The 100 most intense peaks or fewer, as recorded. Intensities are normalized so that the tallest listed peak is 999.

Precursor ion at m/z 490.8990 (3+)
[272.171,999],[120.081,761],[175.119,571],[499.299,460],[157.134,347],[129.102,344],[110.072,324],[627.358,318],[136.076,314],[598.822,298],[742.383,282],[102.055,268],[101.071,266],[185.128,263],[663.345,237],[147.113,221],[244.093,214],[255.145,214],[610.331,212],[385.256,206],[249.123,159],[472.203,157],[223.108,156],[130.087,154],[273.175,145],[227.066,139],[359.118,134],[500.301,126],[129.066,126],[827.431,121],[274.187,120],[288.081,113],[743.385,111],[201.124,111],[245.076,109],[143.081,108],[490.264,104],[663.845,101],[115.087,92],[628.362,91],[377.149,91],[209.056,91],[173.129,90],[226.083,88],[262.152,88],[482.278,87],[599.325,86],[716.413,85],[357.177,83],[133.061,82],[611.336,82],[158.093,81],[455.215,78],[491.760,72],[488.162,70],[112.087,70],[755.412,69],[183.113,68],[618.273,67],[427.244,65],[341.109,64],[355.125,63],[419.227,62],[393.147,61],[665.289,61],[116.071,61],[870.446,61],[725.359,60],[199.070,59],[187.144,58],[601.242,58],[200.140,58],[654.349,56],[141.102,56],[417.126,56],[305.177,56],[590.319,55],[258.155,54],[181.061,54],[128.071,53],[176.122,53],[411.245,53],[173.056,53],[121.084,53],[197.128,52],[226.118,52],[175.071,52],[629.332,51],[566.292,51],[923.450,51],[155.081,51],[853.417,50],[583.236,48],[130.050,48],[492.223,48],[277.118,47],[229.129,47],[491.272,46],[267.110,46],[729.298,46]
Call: IAGDDEQDQNIPR
Probability: 99%
PTMs: none
Molecular formula: C59H95N19O25
Monoisotopic mass: 1469.6746 Da
Explained intensity: 48%
Backbone bonds with an ion: 10 of 12
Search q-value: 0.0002
Source protein: Fragile X messenger ribonucleoprotein 1 homolog (Fmr1, Q9NFU0)
Organism: Drosophila melanogaster
Observed mass: 1469.675 Da
Order not shown by the fragments: I1-A2, G3-D4
Peaks accounted for: imm(Q) = 101.07, imm(E) = 102.06, imm(R-NH3) = 112.09, a2+ = 157.13, y1-NH3+ = 158.09, y1+ = 175.12, y1+ M+1 = 176.12, b2+ = 185.13, internal-AGD = 244.09, y2-NH3+ = 255.15, y2+ = 272.17, y2+ M+1 = 273.18, internal-GDD = 288.08, b4+ = 357.18, internal-AGDD = 359.12, y3+ = 385.26, internal-GDDE = 417.13, b5+ = 472.20, y4-NH3+ = 482.28, internal-DDEQ = 488.16, y4+ = 499.30, y4+ M+1 = 500.30, b6-H2O+ = 583.24, b6+ = 601.24, y5-NH3+ = 610.33, y5-NH3+ M+1 = 611.34, y5+ = 627.36, y5+ M+1 = 628.36, y6-NH3+ = 725.36, b7+ = 729.30, y6+ = 742.38, y6+ M+1 = 743.39, y7-NH3+ = 853.42, y7+ = 870.45

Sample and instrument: Species: Drosophila melanogaster. Protease: trypsin. Setup: Q Exactive, HCD.